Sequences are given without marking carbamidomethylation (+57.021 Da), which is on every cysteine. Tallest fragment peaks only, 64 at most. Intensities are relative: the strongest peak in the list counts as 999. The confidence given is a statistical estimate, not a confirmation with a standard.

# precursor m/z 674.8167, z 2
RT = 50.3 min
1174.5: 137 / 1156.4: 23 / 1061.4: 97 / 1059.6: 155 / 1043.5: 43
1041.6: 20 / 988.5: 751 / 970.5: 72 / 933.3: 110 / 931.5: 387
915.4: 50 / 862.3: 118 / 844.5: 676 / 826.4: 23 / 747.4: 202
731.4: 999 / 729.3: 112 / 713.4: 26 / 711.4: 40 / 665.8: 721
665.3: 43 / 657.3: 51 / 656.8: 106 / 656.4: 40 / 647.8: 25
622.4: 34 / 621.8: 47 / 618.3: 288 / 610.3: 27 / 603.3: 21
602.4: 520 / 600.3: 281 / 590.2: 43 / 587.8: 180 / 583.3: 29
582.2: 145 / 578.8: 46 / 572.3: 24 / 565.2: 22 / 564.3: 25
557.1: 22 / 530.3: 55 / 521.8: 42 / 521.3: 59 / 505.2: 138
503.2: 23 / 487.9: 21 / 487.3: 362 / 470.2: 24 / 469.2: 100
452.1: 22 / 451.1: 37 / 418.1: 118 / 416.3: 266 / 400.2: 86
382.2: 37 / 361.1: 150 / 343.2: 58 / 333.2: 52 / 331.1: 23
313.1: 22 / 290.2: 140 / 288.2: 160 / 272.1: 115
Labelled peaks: 288.2 [y2 +LR], 416.3 [y3 +Q], 487.3 [y4 +A], 602.4 [y5 +D], 731.4 [y6 +E], 844.5 [y7 +L], 931.5 [y8 +S], 988.5 [y9 +G], 1059.6 [y10 +A], 530.3 [y10(2+)], 587.8 [y11(2+) +D], 290.2 [b3 +SSD], 361.1 [b4 +A], 418.1 [b5 +G], 505.2 [b6 +S], 618.3 [b7 +L], 747.4 [b8 +E], 862.3 [b9 +D], 933.3 [b10 +A], 1061.4 [b11 +Q], 469.2 [y4-18], 713.4 [y6-18], 826.4 [y7-18], 970.5 [y9-18], 1041.6 [y10-18], 272.1 [b3-18], 343.2 [b4-18], 400.2 [b5-18], 600.3 [b7-18], 729.3 [b8-18], 915.4 [b10-18], 1043.5 [b11-18], 333.2 [a4], 1174.5 [b12 or y11], 665.8 [prec-18(2+)], 603.3 [y5 isotope]
Hits:
* SSDAGSLEDAQLR | 0.99
Modified residues: none | Chemical formula: C53H89N17O24 | Calculated mass: 1347.6266 Da | Share of listed intensity explained: 88% | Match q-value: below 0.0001 | Species: Prymnesium parvum

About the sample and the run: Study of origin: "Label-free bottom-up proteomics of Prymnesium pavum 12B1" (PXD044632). Source species: Prymnesium parvum. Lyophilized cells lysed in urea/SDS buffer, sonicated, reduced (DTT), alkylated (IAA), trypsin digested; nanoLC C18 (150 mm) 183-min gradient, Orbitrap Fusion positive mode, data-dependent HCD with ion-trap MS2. Recorded for this sample: strain: 12B1; material: lyophilized cell pellet; extract: tryptic peptides (urea/SDS lysate). Peptides were generated by digestion with trypsin. Spectra from Orbitrap Fusion, fragmentation method CID. Fragment m/z values are accurate only to about 0.5.